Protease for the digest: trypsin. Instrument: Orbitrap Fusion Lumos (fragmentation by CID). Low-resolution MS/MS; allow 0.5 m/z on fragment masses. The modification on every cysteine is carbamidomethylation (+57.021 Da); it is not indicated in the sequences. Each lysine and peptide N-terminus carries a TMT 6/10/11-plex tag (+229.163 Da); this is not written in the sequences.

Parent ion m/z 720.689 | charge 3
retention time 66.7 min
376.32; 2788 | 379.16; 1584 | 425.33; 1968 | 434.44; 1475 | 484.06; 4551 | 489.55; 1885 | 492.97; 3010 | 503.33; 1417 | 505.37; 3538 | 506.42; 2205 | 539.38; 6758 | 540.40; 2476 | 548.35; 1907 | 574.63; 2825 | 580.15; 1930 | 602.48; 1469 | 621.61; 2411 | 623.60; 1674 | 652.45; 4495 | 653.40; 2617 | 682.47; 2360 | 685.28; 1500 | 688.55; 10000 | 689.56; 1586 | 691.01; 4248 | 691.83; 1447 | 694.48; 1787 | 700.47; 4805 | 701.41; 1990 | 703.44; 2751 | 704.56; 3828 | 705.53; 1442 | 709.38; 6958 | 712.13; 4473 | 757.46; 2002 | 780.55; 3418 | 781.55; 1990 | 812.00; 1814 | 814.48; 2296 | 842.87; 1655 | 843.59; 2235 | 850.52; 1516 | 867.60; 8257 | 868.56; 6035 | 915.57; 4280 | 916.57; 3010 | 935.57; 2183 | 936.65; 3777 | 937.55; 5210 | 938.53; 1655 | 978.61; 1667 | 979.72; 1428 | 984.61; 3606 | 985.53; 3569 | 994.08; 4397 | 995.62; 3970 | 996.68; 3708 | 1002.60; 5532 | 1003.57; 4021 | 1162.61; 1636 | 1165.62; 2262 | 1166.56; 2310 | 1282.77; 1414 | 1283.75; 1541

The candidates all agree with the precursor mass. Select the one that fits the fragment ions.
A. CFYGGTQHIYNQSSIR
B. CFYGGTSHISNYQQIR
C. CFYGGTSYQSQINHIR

C
The counts of b and y ions that match are 10 for A, 9 for B and 17 for C.

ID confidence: high
Peak identities:
867.60  y7
539.38  y4
1002.60  b7
700.47  b3
652.45  y5
915.57  b6
691.01  b10++
1003.57  b7 isotope
995.62  y8
984.61  b15-H2O++ or b7-H2O
780.55  y6
916.57  b6 isotope
540.40  y4 isotope
682.47  b3-H2O
814.48  b5
1165.62  b8
757.46  b4
701.41  b3 isotope
781.55  y6 isotope
425.33  y3
580.15  y9++
489.55  y8-H2O++
623.60  y10++
978.61  y8-NH3
850.52  y7-NH3
434.44  y7++